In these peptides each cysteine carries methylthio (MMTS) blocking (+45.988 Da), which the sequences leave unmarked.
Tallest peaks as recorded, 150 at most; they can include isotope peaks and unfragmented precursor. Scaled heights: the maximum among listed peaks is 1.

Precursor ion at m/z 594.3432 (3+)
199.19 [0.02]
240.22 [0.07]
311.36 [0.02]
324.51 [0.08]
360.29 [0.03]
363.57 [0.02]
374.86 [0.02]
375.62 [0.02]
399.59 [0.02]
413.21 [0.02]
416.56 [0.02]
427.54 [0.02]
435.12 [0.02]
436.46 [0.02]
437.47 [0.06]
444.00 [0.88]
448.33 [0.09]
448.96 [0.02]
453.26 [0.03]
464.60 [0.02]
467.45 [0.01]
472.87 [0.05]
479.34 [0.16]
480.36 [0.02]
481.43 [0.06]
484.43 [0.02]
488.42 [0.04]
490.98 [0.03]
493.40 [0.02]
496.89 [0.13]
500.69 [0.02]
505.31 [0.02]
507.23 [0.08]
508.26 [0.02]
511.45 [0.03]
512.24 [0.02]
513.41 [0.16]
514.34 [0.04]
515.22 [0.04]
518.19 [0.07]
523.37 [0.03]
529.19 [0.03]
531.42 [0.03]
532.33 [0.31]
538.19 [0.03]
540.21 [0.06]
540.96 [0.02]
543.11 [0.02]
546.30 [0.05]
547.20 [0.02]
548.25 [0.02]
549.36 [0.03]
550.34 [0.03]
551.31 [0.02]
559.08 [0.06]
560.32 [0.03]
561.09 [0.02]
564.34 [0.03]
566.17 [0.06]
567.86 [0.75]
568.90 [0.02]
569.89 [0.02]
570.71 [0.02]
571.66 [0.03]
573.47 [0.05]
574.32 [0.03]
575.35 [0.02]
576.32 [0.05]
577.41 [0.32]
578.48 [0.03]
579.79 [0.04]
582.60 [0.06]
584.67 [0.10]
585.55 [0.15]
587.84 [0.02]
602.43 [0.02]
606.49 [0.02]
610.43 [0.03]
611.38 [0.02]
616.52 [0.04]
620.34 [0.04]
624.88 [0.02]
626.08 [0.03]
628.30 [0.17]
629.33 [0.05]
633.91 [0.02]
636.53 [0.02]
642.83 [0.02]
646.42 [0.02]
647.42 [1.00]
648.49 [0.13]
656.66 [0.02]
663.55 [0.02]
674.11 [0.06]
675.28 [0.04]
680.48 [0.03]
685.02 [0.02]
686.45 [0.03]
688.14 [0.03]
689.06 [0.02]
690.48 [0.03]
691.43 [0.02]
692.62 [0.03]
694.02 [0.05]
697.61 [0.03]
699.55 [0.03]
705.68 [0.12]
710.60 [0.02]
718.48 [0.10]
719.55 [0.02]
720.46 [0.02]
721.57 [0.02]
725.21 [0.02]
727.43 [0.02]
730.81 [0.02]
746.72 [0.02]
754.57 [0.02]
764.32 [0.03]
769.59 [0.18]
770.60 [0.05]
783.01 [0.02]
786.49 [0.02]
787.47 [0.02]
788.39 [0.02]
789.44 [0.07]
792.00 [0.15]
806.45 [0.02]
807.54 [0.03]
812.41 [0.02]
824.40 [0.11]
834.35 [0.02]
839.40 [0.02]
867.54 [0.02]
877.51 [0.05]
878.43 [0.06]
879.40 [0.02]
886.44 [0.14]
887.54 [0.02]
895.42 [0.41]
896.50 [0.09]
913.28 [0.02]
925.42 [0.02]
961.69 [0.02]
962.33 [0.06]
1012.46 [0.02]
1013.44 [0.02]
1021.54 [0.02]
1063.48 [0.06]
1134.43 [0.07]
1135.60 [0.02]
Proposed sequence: VVSNDLPVAPAAPLPALH (confidence 90%)
Modifications: none | Mass error: +10.9 ppm | Explained intensity: 54% | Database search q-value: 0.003 | Precursor neutral mass: 1780.008 Da
Peak identities: 444.00 is y9^2 | 448.33 is b9^2 | 479.34 is y10^2 | 496.89 is b10^2 | 532.33 is b11^2 or y5-H2O | 550.34 is y5 | 567.86 is b12^2 | 577.41 is y12^2 | 628.30 is b6 | 647.42 is y6 | 648.49 is y6 M+1 | 718.48 is y7 | 719.55 is y7 M+1 | 789.44 is y8 | 792.00 is y16^2 | 806.45 is b8-H2O | 824.40 is b8 | 886.44 is y9 | 887.54 is y9 M+1 | 895.42 is b9 | 896.50 is b9 M+1 | 1063.48 is b11

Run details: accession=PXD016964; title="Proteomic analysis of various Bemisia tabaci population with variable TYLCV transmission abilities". Organism: Bemisia tabaci. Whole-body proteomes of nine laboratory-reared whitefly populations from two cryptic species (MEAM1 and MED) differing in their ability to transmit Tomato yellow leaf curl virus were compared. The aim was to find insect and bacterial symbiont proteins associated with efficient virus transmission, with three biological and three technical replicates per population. Experimental condition: material: whole adult insects; medium: cotton seedlings. Enzymatic digestion was performed using trypsin. The measurements were made on LTQ Orbitrap Velos. Fragment tolerance: 0.5 m/z.